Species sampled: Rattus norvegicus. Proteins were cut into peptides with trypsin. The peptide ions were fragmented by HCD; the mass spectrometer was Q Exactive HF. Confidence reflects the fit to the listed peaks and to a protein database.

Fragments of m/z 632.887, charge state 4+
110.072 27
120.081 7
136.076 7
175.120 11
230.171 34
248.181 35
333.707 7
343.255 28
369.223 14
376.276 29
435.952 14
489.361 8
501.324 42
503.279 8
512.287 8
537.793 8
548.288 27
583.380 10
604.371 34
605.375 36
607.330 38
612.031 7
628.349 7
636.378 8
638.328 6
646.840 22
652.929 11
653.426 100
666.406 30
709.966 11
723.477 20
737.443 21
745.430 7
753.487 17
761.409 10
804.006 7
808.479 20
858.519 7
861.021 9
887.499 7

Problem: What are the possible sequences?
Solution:
1. [+229.1629]-LPPEAANTSLPQK[+229.1629]PHLK[+229.1629] (prob. 0.99)

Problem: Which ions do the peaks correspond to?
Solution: [(110.072, "immonium H"), (230.171, "cleaved tag"), (343.255, "b(1)"), (376.276, "y(1)"), (435.952, "y(7)+++"), (489.361, "y(2)"), (583.380, "internal PQK[+229.1629]"), (653.426, "y(7)++"), (666.406, "b(4)"), (709.966, "y(8)++"), (723.477, "y(4)"), (737.443, "b(5)"), (753.487, "y(9)++"), (804.006, "y(10)++"), (808.479, "b(6)"), (861.021, "y(11)++")]